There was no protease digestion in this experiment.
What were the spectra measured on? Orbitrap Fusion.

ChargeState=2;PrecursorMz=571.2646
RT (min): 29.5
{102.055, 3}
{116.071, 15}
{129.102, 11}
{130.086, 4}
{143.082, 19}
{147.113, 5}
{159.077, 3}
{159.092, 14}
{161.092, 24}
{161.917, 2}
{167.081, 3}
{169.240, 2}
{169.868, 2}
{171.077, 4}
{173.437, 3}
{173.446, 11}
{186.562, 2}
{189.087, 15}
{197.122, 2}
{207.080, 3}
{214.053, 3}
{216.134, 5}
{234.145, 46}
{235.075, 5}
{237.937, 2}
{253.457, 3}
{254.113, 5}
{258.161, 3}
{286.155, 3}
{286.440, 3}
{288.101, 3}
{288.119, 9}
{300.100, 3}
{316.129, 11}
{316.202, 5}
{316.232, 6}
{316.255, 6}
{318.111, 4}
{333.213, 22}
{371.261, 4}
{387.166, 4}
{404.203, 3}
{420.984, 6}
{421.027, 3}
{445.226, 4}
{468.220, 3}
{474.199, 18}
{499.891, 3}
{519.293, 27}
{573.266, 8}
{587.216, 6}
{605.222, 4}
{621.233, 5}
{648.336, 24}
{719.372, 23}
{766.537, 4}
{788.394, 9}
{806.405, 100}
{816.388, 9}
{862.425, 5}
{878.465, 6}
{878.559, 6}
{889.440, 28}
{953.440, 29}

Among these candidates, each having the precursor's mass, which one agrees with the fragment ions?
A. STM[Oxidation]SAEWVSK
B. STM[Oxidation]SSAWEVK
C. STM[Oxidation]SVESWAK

A - STM[Oxidation]SAEWVSK. Count of matched b and y ions: 9 for A, 5 for B and 5 for C.

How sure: very strong, 99%
Assigned peaks: 806.405 y7, 234.145 y2, 953.440 y8, 889.440 y8-CH4SO, 519.293 y4, 161.092 a2, 648.336 y5, 719.372 y6, 333.213 y3, 474.199 internal SAEW, 189.087 b2, 159.092 imm W, 316.129 internal EW, 129.102 y1-H2O, 788.394 y7-H2O, 288.119 internal SAE, 235.075 internal M[Oxidation]S, 147.113 y1, 216.134 y2-H2O, 605.222 b6-H2O, 130.086 y1-NH3, 318.111 b3-H2O, 387.166 internal AEW, 171.077 b2-H2O, 468.220 y8-H2O++, 286.155 internal WV, 258.161 internal WV-CO, 207.080 internal M[Oxidation]S-CO, 102.055 imm E, 159.077 internal SA